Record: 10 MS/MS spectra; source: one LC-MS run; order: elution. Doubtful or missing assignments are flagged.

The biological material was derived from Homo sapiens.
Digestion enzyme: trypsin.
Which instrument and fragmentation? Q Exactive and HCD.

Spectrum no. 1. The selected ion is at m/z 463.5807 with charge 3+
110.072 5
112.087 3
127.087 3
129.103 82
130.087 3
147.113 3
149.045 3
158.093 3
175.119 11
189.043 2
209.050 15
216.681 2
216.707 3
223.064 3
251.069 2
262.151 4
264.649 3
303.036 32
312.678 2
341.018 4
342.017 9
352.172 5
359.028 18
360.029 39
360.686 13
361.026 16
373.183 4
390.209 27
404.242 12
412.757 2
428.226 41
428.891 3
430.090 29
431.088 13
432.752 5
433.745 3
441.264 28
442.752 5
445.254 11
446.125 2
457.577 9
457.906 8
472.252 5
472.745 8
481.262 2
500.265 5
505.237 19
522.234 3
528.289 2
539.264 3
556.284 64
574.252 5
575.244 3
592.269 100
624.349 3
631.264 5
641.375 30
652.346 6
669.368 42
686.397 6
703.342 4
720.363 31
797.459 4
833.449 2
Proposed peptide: [+57.0215]-RVDQLKSDQSR
Match probability: 60%
Close rivals: RVD[+57.0215]QLKSDQSR (15%)
Fragment ions for the first candidate:
112.087 imm. R-NH3
158.093 y1-NH3
175.119 y1
262.151 y2
352.172 y6-NH3++
360.686 y6++
373.183 y3-NH3
390.209 y3
428.226 b3
433.745 b7-H2O++
442.752 b7++
457.577 precursor-H2O+++
457.906 precursor-NH3+++
472.252 y8-H2O++
472.745 y8-NH3++
481.262 y8++
500.265 b8++
505.237 y4
528.289 a4
556.284 b4
575.244 y5-NH3
592.269 y5
641.375 a5
652.346 b5-NH3
669.368 b5
703.342 y6-NH3
720.363 y6
797.459 b6
833.449 y7

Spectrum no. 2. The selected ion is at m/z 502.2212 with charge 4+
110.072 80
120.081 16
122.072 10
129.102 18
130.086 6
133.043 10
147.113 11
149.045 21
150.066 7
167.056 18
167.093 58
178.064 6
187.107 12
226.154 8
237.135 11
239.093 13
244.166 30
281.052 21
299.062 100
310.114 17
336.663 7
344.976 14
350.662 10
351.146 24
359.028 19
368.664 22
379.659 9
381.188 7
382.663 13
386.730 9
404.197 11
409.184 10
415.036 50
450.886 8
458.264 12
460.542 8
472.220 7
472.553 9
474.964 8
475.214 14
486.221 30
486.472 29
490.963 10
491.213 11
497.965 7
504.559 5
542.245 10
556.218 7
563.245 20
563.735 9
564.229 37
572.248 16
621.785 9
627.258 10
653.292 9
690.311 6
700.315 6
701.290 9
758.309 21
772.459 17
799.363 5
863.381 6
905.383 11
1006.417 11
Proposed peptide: H[+57.0215]DVM[+15.9949]AHVHTFGHC[+57.0215]C[+57.0215]PK
Match probability: 40%
Close rivals: HD[+57.0215]VM[+15.9949]AHVHTFGHC[+57.0215]C[+57.0215]PK (15%); [+57.0215]-HDVM[+15.9949]AHVHTFGHC[+57.0215]C[+57.0215]PK (15%)
Fragment ions for the first candidate:
110.072 imm. H
120.081 imm. F
129.102 y1-H2O
130.086 y1-NH3
133.043 imm. C(cam)
147.113 y1
167.093 a1
226.154 y2-H2O
237.135 int(HV)
244.166 y2
310.114 b2
351.146 y5++
379.659 y6++
381.188 a3
382.663 b6++
404.197 y3
409.184 b3
460.542 y11+++
486.221 precursor-CH4SO++++
486.472 precursor-CH4SO++++ isotope
497.965 precursor-NH3++++
542.245 b9-H2O++
556.218 b4
563.245 y9-H2O++
563.735 y9-NH3++
564.229 y4
572.248 y9++
621.785 y10++
627.258 b5
653.292 b11++
690.311 y11++
700.315 b6-CH4SO
701.290 y5
758.309 y6
863.381 b7
905.383 y7
1006.417 y8

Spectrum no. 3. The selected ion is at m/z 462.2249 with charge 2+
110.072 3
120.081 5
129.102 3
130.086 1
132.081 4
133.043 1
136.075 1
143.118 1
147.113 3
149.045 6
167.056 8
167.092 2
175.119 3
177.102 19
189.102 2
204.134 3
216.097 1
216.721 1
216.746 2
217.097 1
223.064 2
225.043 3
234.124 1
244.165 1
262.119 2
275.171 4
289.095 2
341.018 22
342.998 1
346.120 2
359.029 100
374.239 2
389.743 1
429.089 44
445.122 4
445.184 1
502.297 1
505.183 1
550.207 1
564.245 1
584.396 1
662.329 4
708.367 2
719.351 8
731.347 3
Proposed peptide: [+57.0215]-FGC[+57.0215]QVAGK
Match probability: 75%
Close rivals: -
Fragment ions:
120.081 imm. F
129.102 y1-H2O
130.086 y1-NH3
133.043 imm. C(cam)
147.113 y1
177.102 a1
204.134 y2
234.124 a2
262.119 b2
275.171 y3
374.239 y4
502.297 y5
550.207 b4
662.329 y6
719.351 y7

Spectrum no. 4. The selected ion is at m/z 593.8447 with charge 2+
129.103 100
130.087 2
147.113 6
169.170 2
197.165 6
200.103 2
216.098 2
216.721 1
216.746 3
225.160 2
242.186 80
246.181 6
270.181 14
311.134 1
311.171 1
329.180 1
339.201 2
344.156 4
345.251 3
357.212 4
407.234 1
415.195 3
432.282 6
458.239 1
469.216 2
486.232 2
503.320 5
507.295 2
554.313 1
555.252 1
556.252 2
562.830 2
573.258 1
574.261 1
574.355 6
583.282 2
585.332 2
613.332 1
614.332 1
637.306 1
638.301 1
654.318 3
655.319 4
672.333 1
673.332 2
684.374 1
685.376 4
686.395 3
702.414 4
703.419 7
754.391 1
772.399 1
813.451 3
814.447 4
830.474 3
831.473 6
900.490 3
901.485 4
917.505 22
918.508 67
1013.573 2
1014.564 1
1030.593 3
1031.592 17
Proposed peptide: [+57.0215]-VLSQQAASVVK
Match probability: 90%
Close rivals: -
Modified residues: carbamidomethylation on the N-terminus
Fragment ions:
129.103 a1
130.087 y1-NH3
147.113 y1
200.103 int(QA)
216.098 int(SQ)
242.186 a2
246.181 y2
270.181 b2
311.171 int(LSQ-H2O)
329.180 int(LSQ)
339.201 b3-H2O
344.156 int(SQQ)
345.251 y3
357.212 b3
415.195 int(SQQA)
432.282 y4
503.320 y5
574.355 y6
585.332 precursor-NH3++
613.332 b5
684.374 b6
702.414 y7
813.451 y8-NH3
830.474 y8
900.490 y9-NH3
917.505 y9
1013.573 y10-NH3
1030.593 y10

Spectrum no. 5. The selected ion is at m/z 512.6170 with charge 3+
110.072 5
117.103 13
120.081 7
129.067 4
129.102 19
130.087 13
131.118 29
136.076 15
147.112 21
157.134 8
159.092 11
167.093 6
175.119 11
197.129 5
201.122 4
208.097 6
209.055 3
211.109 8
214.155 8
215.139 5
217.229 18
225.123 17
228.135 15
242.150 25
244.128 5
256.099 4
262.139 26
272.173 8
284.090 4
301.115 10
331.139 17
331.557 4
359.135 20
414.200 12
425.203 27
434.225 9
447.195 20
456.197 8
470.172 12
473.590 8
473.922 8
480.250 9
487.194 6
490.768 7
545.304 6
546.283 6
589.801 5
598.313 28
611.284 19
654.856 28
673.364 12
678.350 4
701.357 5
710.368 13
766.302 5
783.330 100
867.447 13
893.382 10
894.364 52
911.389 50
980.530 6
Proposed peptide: VQISQLH[+57.0215]QEIQR
Match probability: 90%
Close rivals: -
Modified residues: carbamidomethylation on H7
Fragment ions:
110.072 imm. H
175.119 y1
211.109 b2-NH3
228.135 b2
434.225 y6++
490.768 y7++
545.304 y4
546.283 y8-NH3++
589.801 y9-NH3++
598.313 y9++
654.856 y10++
673.364 y5
710.368 y11-NH3++
867.447 y6
980.530 y7

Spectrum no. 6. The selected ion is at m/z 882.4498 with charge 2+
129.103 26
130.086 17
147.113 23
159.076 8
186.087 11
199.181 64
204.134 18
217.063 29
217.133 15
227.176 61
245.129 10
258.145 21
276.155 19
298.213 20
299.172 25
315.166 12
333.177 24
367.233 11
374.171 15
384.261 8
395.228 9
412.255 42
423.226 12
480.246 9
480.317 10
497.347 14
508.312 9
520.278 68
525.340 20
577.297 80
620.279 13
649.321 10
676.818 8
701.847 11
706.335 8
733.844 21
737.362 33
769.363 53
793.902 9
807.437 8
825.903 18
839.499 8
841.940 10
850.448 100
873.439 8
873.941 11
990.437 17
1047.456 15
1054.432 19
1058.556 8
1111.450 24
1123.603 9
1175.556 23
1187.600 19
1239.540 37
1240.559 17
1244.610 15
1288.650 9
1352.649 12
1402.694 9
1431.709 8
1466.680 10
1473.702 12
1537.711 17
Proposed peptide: LLANLKEM[+15.9949]EEPFE[+57.0215]K
Match probability: 45%
Close rivals: LLANLK[+57.0215]EM[+15.9949]EEPFEK (15%); LLANLKE[+57.0215]M[+15.9949]EEPFEK (10%)
Fragment ions for the first candidate:
129.103 y1-H2O
130.086 y1-NH3
147.113 y1
186.087 int(AN)
199.181 a2
217.133 int(PF-CO)
227.176 b2
245.129 int(PF)
258.145 int(KE)
298.213 b3
299.172 int(LAN)
315.166 y2-H2O
333.177 y2
374.171 int(EPF)
384.261 a4
395.228 b4-NH3
412.255 b4
480.246 y3
497.347 a5
508.312 b5-NH3
525.340 b5
577.297 y4
620.279 y9++
676.818 y10++
701.847 y11-CH4SO++
706.335 y5
733.844 y11++
737.362 y12-CH4SO++
769.363 y12++
793.902 y13-CH4SO++
825.903 y13++
850.448 precursor-CH4SO++
873.439 precursor-H2O++
873.941 precursor-NH3++
1047.456 y8-CH4SO
1058.556 b9
1111.450 y8
1123.603 b10-CH4SO
1175.556 y9-CH4SO
1187.600 b10
1239.540 y9
1352.649 y10
1431.709 b12
1466.680 y11
1537.711 y12

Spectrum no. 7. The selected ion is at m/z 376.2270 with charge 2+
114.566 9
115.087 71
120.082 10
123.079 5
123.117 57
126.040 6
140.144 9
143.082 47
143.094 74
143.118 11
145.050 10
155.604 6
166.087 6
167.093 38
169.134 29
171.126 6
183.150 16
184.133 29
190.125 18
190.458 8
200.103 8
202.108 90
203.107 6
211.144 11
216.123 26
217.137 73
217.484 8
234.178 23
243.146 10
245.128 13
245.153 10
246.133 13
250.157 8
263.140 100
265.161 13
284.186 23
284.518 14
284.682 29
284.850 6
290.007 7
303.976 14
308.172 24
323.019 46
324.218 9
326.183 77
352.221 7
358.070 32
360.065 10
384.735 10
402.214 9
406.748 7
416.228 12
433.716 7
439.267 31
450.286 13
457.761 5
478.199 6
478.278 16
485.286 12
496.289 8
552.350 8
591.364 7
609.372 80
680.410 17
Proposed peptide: AAGIIHLG
Match probability: 99%
Close rivals: -
Modified residues: none
Fragment ions:
115.087 a2
143.082 b2
200.103 b3
308.172 y3-H2O
326.183 y3
439.267 y4
552.350 y5
609.372 y6
680.410 y7

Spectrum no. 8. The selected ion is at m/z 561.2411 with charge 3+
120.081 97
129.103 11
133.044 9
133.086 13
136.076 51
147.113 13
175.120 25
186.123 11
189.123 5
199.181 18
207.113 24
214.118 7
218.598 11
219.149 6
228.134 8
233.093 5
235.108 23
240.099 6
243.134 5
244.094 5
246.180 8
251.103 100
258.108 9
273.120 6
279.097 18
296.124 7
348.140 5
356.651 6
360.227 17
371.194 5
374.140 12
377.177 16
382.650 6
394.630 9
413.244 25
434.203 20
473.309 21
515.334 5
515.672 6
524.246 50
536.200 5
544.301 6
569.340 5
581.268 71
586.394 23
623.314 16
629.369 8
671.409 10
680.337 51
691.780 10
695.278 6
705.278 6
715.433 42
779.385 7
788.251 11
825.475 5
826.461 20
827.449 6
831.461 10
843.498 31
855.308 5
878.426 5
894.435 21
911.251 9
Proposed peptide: YASPEM[+15.9949]C[+57.0215]FVFSD[+57.0215]R
Match probability: 60%
Close rivals: -
Fragment ions:
120.081 imm. F
133.044 imm. C(cam)
136.076 imm. Y
175.120 y1
207.113 a2
235.108 b2
374.140 int(PEM[+15.9949])
434.203 y3
581.268 y4
680.337 y5
695.278 b6
855.308 b7

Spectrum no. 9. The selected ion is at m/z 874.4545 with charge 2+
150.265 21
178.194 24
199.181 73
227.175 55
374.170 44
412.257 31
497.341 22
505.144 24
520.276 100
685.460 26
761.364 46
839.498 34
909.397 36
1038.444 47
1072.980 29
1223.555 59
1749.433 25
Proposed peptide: LLANLK[+57.0215]EMEEPFEK
Match probability: 40%
Close rivals: -
Fragment ions:
199.181 a2
227.175 b2
374.170 int(EPF)
412.257 b4
520.276 y4
761.364 y12++
839.498 b7
909.397 y7
1038.444 y8
1223.555 y9

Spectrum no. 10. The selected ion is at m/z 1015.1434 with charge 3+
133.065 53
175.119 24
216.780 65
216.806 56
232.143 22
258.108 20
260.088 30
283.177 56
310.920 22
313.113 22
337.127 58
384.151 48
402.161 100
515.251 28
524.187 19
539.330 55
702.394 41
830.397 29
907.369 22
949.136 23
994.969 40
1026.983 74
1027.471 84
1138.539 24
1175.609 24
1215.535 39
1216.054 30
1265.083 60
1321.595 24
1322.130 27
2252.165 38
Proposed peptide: SGDAAIVDM[+31.9898]VPGKPM[+15.9949]C[+57.0215]VESFSDYPPLGR
Match probability: 25%
Close rivals: SGDAAIVDM[+31.9898]VP[+15.9949]GKPMC[+57.0215]VESFSDYPPLGR (10%)
Fragment ions for the first candidate:
175.119 y1
232.143 y2
258.108 int(DAA)
260.088 b3
283.177 int(PGK)
313.113 b4-H2O
384.151 b5-H2O
402.161 b5
515.251 b6
539.330 y5
702.394 y6
1026.983 y18++
1138.539 y10
1215.535 y21++
1265.083 y22++
1321.595 y23++